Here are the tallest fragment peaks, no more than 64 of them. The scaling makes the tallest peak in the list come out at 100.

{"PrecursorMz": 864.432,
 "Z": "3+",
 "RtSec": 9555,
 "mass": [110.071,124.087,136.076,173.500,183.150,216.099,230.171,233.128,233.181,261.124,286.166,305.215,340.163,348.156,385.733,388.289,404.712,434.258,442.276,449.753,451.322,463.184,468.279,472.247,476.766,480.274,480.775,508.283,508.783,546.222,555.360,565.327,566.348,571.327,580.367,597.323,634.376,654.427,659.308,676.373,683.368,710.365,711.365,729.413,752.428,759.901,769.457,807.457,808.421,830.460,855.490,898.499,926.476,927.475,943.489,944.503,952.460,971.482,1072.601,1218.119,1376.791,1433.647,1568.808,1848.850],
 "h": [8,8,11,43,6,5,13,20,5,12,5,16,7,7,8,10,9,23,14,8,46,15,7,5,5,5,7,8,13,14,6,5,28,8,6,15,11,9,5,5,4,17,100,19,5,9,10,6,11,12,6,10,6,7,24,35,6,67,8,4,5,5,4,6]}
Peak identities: 451.322 is y1 +K(+304.21) | 566.348 is y2 +D | 729.413 is y3 +Y | 830.460 is y4 +T | 944.503 is y5 +N | 434.258 is b1 +(+304.21)-E | 597.323 is b2 +Y | 711.365 is b3 +N | 808.421 is b4 +P | 971.482 is b5 +Y | 1433.647 is b9 | 927.475 is y5-NH3 | 683.368 is a3 | 943.489 is a5 | 216.099 is int(NT) | 233.128 is int(PY-CO) | 261.124 is int(PY) | 348.156 is int(PYS) | 463.184 is int(PYSD) | 136.076 is Y immonium | 305.215 is intact tag
Possible peptides: {"(+304.21)-EYNPYPYSDTINTYDK(+304.21)": "99%"}
PTMs: a TMTpro tag on the N-terminus and a TMTpro tag on K16; Theoretical neutral mass: 2590.2724 Da; Backbone bonds with an ion: 11 of 15; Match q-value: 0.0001; From protein: CLIP-associating protein 1 (Clasp1, Q80TV8); Order taken from the database: P6-D9, T10-I11

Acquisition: Sample organism: Mus musculus. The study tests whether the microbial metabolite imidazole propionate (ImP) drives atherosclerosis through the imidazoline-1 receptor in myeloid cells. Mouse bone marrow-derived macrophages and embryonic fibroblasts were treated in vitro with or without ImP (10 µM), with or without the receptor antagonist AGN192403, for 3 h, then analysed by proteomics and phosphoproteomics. Protease for the digest: trypsin. MS/MS on Orbitrap Fusion, fragmentation by HCD.